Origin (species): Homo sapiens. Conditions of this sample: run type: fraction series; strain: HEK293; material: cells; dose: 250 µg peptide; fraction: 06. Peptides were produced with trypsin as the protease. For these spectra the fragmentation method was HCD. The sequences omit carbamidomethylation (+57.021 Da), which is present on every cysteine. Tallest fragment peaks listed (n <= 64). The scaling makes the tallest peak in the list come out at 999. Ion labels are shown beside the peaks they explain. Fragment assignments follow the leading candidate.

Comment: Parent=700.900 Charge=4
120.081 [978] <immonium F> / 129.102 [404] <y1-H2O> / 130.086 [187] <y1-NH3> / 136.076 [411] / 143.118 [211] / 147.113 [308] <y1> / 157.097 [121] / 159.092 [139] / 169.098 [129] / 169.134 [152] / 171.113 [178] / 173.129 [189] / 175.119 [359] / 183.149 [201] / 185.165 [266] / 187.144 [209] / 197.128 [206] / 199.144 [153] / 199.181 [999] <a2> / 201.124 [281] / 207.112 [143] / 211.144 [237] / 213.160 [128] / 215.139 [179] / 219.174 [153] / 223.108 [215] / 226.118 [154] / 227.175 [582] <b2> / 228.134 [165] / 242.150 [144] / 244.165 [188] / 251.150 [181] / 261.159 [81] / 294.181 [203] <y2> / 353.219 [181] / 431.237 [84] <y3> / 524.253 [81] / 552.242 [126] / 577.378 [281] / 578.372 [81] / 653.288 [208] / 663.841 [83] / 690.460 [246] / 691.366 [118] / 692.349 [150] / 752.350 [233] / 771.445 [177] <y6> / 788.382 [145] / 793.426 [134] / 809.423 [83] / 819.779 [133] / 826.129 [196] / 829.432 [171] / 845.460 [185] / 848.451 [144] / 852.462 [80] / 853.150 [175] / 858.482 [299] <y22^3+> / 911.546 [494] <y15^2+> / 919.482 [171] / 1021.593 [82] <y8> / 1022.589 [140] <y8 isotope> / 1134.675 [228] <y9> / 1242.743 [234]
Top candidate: IIVEEGHTVPQLVHILHLIVQHFK with an M+1 precursor, 85% / IIVEEGHTVPQ[Deamidated]LVHILHLIVQHFK, 5%
Deamidation and a 13C precursor both add about 1 Da.
Modifications: none
Calculated monoisotopic mass: 2798.5959 Da
Explained intensity: 37%
From protein: Transformation/transcription domain-associated protein (TRRAP, Q9Y4A5)
Location: 1949-1972
Neutral mass: 2799.571 Da (M+1 peak)